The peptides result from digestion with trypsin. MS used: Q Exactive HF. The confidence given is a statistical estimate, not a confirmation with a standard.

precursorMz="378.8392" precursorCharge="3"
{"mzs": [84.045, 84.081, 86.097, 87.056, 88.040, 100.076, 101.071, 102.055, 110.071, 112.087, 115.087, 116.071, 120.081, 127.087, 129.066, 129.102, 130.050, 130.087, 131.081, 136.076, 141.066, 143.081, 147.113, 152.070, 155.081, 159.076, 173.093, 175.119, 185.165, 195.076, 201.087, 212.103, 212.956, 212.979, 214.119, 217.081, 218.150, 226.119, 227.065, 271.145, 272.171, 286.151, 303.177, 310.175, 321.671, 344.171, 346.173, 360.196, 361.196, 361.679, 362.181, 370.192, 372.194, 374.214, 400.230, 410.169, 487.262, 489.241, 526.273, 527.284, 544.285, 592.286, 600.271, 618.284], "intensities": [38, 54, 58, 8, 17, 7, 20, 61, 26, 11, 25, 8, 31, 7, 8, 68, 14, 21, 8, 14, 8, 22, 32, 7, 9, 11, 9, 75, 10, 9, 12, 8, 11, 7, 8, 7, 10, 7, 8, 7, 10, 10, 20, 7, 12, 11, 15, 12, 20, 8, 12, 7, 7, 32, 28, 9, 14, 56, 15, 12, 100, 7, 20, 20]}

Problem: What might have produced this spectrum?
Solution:
1) AAESSAEDAQR	0.99

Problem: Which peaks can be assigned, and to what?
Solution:
m/z 84.045: immonium E-H2O
m/z 88.040: immonium D
m/z 101.071: immonium Q
m/z 102.055: immonium E
m/z 112.087: immonium R-NH3
m/z 115.087: a2
m/z 143.081: b2
m/z 175.119: y1
m/z 286.151: y2-NH3
m/z 303.177: y2
m/z 374.214: y3
m/z 489.241: y4
m/z 600.271: y5-H2O
m/z 618.284: y5

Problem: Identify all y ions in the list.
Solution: y1, y2, y3, y4 and y5.

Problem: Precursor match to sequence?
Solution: The error is +0.8 ppm, given a calculated m/z of 378.8389.

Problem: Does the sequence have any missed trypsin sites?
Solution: None were missed.